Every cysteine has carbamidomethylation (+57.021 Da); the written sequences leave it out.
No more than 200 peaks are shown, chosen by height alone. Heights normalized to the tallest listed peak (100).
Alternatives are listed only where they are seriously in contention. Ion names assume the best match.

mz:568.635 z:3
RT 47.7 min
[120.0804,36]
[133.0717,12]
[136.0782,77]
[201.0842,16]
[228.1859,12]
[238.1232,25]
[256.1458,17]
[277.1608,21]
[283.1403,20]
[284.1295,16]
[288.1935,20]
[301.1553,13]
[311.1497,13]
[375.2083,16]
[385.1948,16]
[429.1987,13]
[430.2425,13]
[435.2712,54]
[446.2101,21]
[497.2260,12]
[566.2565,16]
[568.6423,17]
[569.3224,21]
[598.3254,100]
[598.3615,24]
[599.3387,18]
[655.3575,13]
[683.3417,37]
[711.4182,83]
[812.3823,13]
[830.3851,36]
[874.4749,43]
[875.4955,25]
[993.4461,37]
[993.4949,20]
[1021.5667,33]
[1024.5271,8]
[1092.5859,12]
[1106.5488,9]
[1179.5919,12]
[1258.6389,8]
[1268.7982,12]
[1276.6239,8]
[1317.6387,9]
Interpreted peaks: {"435.2712": "y3", "598.3254": "y4", "711.4182": "y5", "874.4749": "y6", "1021.5667": "y7", "1092.5859": "y8", "683.3417": "b8", "1106.5488": "b11", "1258.6389": "y10-H2O", "812.3823": "b9-H2O", "566.2565": "internal PSAFY", "120.0804": "imm(F)", "136.0782": "imm(Y)"}
Putative IDs:
1. AGAEVPSAFYLYFLR: good
Explained intensity: 49%; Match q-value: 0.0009; Protein: phospholipase A2 inhibitor and Ly6/PLAUR domain-containing protein (Pinlyp, Q9CQD7); Taxon: Mus musculus; Order not fixed by the main ion series: A1-S7, F13-R15

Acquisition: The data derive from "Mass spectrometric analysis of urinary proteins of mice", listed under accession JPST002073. The biological material was derived from Mus musculus. Experimental condition: material: urine. Proteins were digested with trypsin. Spectra were acquired on TripleTOF 5600.